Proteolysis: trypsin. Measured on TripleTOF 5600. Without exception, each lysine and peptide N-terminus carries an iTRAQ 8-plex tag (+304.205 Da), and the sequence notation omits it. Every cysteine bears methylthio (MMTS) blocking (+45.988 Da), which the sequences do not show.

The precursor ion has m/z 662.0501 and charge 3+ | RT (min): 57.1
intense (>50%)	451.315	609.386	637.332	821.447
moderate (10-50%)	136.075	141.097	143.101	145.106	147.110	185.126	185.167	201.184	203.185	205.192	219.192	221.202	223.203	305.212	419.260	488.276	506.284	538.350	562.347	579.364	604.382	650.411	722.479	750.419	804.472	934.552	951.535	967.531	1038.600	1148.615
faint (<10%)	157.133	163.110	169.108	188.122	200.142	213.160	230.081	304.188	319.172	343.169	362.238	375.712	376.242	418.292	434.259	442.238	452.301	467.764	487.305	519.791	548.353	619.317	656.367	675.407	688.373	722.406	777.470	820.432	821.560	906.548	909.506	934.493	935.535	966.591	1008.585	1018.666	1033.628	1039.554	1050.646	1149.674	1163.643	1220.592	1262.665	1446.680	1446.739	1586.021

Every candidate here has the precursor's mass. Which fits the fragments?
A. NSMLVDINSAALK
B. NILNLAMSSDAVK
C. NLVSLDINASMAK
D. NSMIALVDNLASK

D, namely NSMIALVDNLASK.

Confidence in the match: near certain
Labelled peaks:
ion	m/z
y1	451.315
y2	538.350
y3	609.386
y4	722.479
y6	951.535
b1	419.260
b2	506.284
b3	637.332
b4	750.419
b5	821.447
b6	934.552
b8	1148.615
b9	1262.665
y6-NH3++	467.764
b2-H2O	488.276
b3-H2O	619.317
precursor-NH3+++	656.367
int. LV	213.160
tag ion	305.212